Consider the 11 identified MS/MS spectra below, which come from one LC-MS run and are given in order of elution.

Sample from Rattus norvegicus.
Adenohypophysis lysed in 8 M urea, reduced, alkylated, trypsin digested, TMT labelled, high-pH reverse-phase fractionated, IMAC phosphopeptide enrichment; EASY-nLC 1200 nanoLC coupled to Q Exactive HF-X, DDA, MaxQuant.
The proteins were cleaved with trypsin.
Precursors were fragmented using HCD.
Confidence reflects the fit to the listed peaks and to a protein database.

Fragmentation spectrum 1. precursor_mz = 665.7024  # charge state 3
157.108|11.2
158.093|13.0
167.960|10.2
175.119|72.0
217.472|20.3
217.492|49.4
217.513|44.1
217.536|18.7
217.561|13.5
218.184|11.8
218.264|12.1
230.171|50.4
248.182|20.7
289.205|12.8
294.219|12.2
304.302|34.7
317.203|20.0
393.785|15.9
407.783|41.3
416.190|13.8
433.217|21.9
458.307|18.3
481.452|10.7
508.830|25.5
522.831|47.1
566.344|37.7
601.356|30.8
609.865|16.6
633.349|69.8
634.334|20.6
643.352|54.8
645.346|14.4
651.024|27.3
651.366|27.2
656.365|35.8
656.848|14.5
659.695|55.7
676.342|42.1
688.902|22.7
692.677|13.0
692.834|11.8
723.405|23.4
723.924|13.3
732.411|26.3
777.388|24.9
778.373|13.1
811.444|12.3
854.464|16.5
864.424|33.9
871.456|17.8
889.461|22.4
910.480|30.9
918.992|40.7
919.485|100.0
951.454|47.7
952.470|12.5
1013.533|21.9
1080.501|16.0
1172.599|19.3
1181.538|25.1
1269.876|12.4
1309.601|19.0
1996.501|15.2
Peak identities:
ion	m/z
y1	175.119
y4	433.217
y7	676.342
y8	777.388
y9	864.424
y10	951.454
y11	1080.501
y12	1181.538
y13	1309.601
b1(2+)	294.219
b3(2+)	407.783
b4(2+)	458.307
b5(2+)	522.831
b6(2+)	566.344
b7(2+)	609.865
b9(2+)	688.902
b10(2+)	732.411
y1-H2O	157.108
y1-NH3	158.093
y4-NH3	416.190
b10-H2O(2+)	723.405
precursor-H2O(3+)	659.695
tag ion	230.171
Hits:
* (tmt)-K(tmt)VQTESSTGSVGSNR (very strong)
Elemental formula: C76[13C]8H145N23[15N]2O30 | Monoisotopic mass: 1994.0798 Da

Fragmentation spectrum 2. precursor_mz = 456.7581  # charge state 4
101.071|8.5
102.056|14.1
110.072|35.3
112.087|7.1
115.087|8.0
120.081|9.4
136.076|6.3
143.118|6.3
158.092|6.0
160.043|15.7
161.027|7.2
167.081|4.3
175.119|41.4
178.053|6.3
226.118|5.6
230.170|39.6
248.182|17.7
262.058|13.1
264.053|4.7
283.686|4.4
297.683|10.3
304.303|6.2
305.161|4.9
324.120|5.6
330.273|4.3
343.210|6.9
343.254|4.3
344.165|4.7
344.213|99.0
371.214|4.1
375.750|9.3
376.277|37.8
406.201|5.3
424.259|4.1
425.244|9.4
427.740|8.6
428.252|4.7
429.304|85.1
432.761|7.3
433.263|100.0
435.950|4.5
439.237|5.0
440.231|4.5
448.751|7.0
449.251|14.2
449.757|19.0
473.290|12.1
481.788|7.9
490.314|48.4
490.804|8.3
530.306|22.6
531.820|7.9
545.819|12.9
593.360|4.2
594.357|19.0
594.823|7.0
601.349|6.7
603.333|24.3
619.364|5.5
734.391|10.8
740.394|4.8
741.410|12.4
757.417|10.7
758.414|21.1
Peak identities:
ion	m/z
y1	376.277
y3	619.364
y4	734.391
b2(2+)	375.750
b3(2+)	433.263
b4(2+)	481.788
b5(2+)	545.819
b6(2+)	603.333
y2-NH3	473.290
y3-H2O	601.349
b3-H2O(2+)	424.259
b6-NH3(2+)	594.823
immonium Q	101.071
immonium E	102.056
immonium Y	136.076
tag ion	230.170
Hits:
* (tmt)-YK(tmt)DPQDENK(tmt) (very strong)
Elemental formula: C72[13C]12H133N16[15N]3O25 | Monoisotopic mass: 1823.0034 Da

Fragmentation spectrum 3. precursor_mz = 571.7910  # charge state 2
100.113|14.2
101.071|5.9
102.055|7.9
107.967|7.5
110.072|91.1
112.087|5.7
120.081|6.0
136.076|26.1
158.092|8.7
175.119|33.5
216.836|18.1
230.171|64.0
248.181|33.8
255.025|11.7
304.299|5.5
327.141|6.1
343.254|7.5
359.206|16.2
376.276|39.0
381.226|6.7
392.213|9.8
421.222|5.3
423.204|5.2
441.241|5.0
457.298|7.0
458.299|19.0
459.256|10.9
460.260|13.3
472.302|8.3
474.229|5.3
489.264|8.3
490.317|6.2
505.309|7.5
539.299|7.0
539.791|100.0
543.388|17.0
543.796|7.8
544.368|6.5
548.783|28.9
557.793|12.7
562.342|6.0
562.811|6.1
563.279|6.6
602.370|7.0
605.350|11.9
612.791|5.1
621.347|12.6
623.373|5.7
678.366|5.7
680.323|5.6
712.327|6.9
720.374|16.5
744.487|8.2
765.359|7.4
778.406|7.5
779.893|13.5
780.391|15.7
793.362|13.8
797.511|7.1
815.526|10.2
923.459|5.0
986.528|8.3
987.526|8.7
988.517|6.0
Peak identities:
ion	m/z
y1	175.119
y3	423.204
b2	490.317
b3	605.350
b4	720.374
y1-NH3	158.092
y3-CH4SO	359.206
y4-CH4SO	474.229
precursor-CH4SO(2+)	539.791
precursor-NH3(2+)	563.279
immonium R-NH3	112.087
immonium F	120.081
tag ion	230.171
Hits:
* (tmt)-FIDDTM(ox)R (strong)
Elemental formula: C46[13C]4H80N11[15N]O16S | Monoisotopic mass: 1141.5641 Da

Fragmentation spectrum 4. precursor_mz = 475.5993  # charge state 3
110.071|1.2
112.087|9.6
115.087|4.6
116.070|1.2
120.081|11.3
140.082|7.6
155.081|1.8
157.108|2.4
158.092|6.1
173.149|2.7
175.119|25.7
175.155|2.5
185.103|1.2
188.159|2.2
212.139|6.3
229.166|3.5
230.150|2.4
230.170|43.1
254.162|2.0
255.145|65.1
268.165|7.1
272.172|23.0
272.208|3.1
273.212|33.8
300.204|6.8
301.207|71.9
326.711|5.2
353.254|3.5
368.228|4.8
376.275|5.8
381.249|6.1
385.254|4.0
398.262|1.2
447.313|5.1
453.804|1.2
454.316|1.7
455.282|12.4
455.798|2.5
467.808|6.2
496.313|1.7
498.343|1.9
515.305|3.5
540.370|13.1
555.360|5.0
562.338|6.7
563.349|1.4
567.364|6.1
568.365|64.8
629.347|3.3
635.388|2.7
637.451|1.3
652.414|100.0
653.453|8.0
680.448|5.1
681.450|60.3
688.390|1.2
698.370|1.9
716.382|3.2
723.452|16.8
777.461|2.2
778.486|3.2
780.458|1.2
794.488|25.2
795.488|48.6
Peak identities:
ion	m/z
y1	376.275
y2	447.313
y3	562.338
b3	515.305
b4	629.347
b5	716.382
b5-H2O	698.370
immonium F	120.081
tag ion	230.170
Hits:
* (tmt)-VADNSFDAK(tmt) (strong)
Elemental formula: C57[13C]8H103N13[15N]2O20 | Monoisotopic mass: 1423.7713 Da

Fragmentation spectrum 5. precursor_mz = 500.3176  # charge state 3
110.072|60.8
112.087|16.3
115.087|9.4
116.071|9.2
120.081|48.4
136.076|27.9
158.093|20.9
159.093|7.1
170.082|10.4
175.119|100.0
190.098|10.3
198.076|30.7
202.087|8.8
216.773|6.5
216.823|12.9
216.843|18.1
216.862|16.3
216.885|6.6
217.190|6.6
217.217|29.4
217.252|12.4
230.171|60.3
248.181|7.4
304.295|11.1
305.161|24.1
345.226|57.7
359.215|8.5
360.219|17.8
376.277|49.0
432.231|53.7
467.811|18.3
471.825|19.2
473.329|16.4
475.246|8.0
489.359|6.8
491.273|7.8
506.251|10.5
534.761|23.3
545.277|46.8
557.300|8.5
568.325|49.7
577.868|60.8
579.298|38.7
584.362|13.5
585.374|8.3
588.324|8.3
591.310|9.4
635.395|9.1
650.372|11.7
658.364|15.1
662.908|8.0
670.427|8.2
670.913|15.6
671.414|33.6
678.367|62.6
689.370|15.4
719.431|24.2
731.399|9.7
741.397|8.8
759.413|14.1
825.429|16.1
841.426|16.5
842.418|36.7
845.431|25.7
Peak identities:
ion	m/z
y1	175.119
y3	345.226
y5	557.300
b1	359.215
b3	585.374
b4(2+)	471.825
b6(2+)	577.868
b8(2+)	662.908
y1-NH3	158.093
immonium R-NH3	112.087
tag ion	230.171
Hits:
* (tmt)-ELLK(tmt)PDLGR (strong)
Elemental formula: C62[13C]8H121N15[15N]2O18 | Monoisotopic mass: 1497.9285 Da

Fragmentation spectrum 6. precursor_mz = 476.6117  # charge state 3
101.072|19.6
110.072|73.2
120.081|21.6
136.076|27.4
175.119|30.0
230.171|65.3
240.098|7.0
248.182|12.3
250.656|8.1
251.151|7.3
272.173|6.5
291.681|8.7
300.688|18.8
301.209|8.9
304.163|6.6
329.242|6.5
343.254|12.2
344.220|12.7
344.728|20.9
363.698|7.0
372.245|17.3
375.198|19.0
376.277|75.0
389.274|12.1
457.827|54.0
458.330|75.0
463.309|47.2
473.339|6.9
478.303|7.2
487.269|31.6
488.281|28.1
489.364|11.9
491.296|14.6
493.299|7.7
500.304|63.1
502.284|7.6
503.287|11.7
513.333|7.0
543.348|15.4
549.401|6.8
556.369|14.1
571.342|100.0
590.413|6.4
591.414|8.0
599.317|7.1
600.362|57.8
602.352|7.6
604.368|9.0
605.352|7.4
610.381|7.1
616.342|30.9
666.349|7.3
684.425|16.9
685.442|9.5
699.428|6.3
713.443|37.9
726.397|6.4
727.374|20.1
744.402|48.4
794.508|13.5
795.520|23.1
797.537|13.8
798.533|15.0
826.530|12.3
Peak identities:
ion	m/z
y1	175.119
y2	304.163
y3	375.198
y4	488.281
y5	616.342
y6	744.402
b1	301.209
b2	372.245
b3	500.304
b4	571.342
b5	684.425
y5-NH3	599.317
y6-H2O	726.397
y6-NH3	727.374
y6-H2O(2+)	363.698
a4	543.348
immonium Q	101.072
tag ion	230.171
Hits:
* (tmt)-AAQAIQQLAER (very strong)
Elemental formula: C58[13C]4H107N18[15N]O19 | Monoisotopic mass: 1426.8095 Da

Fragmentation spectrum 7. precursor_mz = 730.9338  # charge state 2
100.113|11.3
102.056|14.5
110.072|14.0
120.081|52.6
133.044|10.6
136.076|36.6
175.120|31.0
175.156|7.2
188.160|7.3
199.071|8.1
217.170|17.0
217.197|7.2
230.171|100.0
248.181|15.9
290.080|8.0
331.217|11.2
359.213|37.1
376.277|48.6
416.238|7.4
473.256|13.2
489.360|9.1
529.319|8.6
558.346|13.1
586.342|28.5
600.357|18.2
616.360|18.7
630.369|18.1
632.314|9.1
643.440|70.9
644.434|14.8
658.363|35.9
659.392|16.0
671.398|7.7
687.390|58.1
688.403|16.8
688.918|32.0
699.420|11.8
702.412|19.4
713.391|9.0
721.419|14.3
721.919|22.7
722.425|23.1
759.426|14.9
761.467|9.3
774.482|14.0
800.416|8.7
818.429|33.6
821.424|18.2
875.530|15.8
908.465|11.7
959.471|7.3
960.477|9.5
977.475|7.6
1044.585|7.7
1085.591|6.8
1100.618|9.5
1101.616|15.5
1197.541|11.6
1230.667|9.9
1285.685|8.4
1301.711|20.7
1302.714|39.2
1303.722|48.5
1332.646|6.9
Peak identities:
ion	m/z
y1	376.277
y2	489.360
y4	643.440
y5	774.482
y6	875.530
b1	359.213
b2	473.256
b3	586.342
b4	687.390
b5	818.429
b8	1085.591
b5-H2O	800.416
a1	331.217
a3	558.346
a4	659.392
precursor-H2O(2+)	721.919
precursor-NH3(2+)	722.425
immonium E	102.056
tag ion	230.171
Hits:
* (tmt)-ENLTMPGLK(tmt) (very strong)
Elemental formula: C59[13C]8H115N13[15N]2O18S | Monoisotopic mass: 1459.8474 Da

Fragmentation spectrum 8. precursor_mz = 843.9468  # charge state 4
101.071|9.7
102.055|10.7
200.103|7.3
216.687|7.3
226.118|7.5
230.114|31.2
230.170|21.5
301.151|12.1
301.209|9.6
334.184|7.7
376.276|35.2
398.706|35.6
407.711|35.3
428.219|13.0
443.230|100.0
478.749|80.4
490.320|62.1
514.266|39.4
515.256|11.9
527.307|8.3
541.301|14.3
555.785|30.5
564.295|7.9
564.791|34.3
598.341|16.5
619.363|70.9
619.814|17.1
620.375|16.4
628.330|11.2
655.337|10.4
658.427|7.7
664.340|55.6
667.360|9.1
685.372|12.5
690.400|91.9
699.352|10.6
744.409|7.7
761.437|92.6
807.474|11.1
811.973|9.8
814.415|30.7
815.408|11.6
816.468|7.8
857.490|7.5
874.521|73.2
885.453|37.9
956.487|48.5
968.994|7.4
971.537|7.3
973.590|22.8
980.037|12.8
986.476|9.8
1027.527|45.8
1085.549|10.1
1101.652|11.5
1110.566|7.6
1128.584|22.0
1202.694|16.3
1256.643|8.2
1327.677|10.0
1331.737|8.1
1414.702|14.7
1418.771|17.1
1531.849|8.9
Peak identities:
ion	m/z
y1	376.276
y2	490.320
y3	619.363
y4	690.400
y5	761.437
y6	874.521
y7	973.590
y8	1101.652
y9	1202.694
y10	1331.737
y11	1418.771
y12	1531.849
y16(2+)	980.037
b1	301.209
b3	527.307
b4	598.341
b5	685.372
b6	814.415
b7	885.453
b8	956.487
b9	1027.527
b10	1128.584
b11	1256.643
b12	1327.677
b13	1414.702
y5-NH3	744.409
y6-NH3	857.490
b5-H2O	667.360
b10-H2O	1110.566
int(QA)	200.103
int(TQ)	230.114
int(ATQ)	301.151
int(PTTQL)	541.301
int(PTTQLS)	628.330
immonium Q	101.071
immonium E	102.055
tag ion	230.170
Hits:
* (tmt)-APEASEAAATQASPTTQLSETQVLAAENK(tmt) (very strong)
Elemental formula: C137[13C]8H240N36[15N]2O53 | Monoisotopic mass: 3371.7462 Da

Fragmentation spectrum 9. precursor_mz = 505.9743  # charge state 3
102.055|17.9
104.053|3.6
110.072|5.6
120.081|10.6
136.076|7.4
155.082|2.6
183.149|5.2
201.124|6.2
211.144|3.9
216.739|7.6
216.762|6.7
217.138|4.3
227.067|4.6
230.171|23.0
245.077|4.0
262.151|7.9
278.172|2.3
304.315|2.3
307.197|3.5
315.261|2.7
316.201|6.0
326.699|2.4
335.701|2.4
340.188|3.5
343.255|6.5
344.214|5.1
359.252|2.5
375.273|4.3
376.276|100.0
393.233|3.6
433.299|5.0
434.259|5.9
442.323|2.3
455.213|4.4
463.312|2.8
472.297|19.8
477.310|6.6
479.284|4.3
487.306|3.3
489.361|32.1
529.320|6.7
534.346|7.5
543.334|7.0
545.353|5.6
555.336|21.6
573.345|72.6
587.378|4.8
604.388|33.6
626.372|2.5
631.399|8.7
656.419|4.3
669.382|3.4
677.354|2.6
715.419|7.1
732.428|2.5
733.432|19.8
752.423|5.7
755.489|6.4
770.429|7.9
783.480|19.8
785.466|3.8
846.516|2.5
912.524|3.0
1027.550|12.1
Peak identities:
ion	m/z
y1	376.276
y2	489.361
y3	604.388
y4	733.432
y5	846.516
b1	343.255
b2	472.297
b3	573.345
b5	783.480
b6	912.524
b7	1027.550
y1-NH3	359.252
y4-H2O	715.419
b3-H2O	555.336
a1	315.261
a3	545.353
a5	755.489
int(PL-CO)	183.149
int(PL)	211.144
int(ED-H2O)	227.067
int(ED)	245.077
int(PLE)	340.188
int(PLED)	455.213
immonium E	102.055
tag ion	230.171
Hits:
* (tmt)-LETPLEDIK(tmt) (very strong)
Elemental formula: C63[13C]8H120N12[15N]2O21 | Monoisotopic mass: 1514.8962 Da

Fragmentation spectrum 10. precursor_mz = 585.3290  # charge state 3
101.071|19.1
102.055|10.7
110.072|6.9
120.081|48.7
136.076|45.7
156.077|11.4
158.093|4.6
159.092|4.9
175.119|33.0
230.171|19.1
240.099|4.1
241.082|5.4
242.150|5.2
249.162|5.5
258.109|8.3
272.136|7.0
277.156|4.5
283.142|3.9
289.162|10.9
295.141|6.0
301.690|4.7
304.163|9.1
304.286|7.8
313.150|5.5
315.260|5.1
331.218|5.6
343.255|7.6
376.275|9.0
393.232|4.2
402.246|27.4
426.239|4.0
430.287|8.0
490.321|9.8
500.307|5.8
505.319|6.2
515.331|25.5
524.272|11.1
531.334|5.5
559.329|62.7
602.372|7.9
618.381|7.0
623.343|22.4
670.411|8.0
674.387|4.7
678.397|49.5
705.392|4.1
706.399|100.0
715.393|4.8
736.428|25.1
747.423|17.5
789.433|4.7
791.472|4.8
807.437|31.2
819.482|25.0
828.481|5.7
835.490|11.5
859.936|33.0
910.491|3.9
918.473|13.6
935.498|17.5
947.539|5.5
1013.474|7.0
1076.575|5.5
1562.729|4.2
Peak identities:
ion	m/z
y1	175.119
y2	289.162
y3	402.246
y4	515.331
y5	678.397
y6	807.437
y7	935.498
b1	331.218
b2	430.287
b3	559.329
b4	706.399
b5	819.482
b6	947.539
b7	1076.575
y1-NH3	158.093
y2-NH3	272.136
y6-H2O	789.433
y7-NH3	918.473
a3	531.334
int(QE-H2O)	240.099
int(LQ)	242.150
int(YI-CO)	249.162
int(QE)	258.109
int(YI)	277.156
immonium Q	101.071
immonium E	102.055
immonium F	120.081
immonium Y	136.076
tag ion	230.171
Hits:
* (tmt)-TVEFLQEYIINR (very strong)
Elemental formula: C78[13C]4H129N18[15N]O23 | Monoisotopic mass: 1752.9613 Da

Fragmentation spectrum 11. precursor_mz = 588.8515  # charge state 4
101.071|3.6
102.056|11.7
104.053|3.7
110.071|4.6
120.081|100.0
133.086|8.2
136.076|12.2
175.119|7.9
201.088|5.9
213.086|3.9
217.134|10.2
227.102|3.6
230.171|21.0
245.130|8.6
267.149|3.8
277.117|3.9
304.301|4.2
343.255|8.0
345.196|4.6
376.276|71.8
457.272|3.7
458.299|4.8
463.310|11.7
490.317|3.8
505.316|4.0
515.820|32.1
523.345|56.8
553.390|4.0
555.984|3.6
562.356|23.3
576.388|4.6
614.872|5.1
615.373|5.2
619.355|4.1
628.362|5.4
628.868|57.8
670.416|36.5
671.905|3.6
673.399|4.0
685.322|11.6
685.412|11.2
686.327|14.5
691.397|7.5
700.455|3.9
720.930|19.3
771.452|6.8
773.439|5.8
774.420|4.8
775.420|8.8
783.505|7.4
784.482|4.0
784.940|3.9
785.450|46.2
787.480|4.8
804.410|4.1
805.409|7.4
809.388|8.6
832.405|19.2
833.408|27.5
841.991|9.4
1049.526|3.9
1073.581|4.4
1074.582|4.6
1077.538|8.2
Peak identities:
ion	m/z
y1	376.276
y2	523.345
y3	670.416
y4	783.505
b6(2+)	515.820
b8(2+)	628.868
b9(2+)	685.412
b10(2+)	720.930
b11(2+)	785.450
b12(2+)	841.991
int(AE)	201.088
int(DP)	213.086
int(PE)	227.102
immonium E	102.056
immonium F	120.081
tag ion	230.171
Hits:
* (tmt)-AGSLK(tmt)DPEIAELFFK(tmt) (very strong)
Elemental formula: C102[13C]12H181N20[15N]3O29 | Monoisotopic mass: 2351.3709 Da